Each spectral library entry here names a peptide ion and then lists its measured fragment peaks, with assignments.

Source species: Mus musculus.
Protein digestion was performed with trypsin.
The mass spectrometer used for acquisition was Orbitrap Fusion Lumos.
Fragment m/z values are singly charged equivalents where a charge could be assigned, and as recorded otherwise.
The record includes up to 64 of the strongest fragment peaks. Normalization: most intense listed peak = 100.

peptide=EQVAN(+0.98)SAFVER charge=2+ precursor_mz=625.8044
110.071 ... 3
115.086 ... 4
129.066 ... 3
129.102 ... 30
143.081 ... 16
147.113 ... 3
159.112 ... 3
175.119 ... 4 <y1>
187.107 ... 11
212.102 ... 4
240.097 ... 22 <b2-H2O>
242.185 ... 8
256.128 ... 3
258.108 ... 28 <b2>
266.149 ... 4
275.207 ... 4
311.171 ... 13 <y5^2>
339.165 ... 26 <b3-H2O>
357.177 ... 4 <b3>
403.229 ... 4 <y3>
410.201 ... 4 <b4-H2O>
447.717 ... 3 <y8^2>
489.338 ... 8
520.247 ... 14
545.300 ... 9
552.275 ... 3 <y10-H2O^2>
569.299 ... 6
582.229 ... 41
588.207 ... 32
588.406 ... 5
606.290 ... 4
616.313 ... 14
621.337 ... 11 <y5>
633.330 ... 6
673.836 ... 7
699.335 ... 5
708.352 ... 27
734.379 ... 15
735.474 ... 14
799.305 ... 12
817.414 ... 4
823.393 ... 67 <y7>
830.432 ... 13
835.426 ... 33
864.522 ... 5
894.430 ... 88 <y8>
950.366 ... 7
978.555 ... 17
993.498 ... 66 <y9>
1008.484 ... 57
1050.537 ... 30
1059.521 ... 3
1107.603 ... 28
1178.642 ... 13
1185.566 ... 5
1211.572 ... 3
1229.581 ... 7
1232.651 ... 16
1247.598 ... 15
1249.534 ... 100
1433.698 ... 38
1514.754 ... 13
1532.768 ... 13
1601.781 ... 15
Match confidence: firm, 98%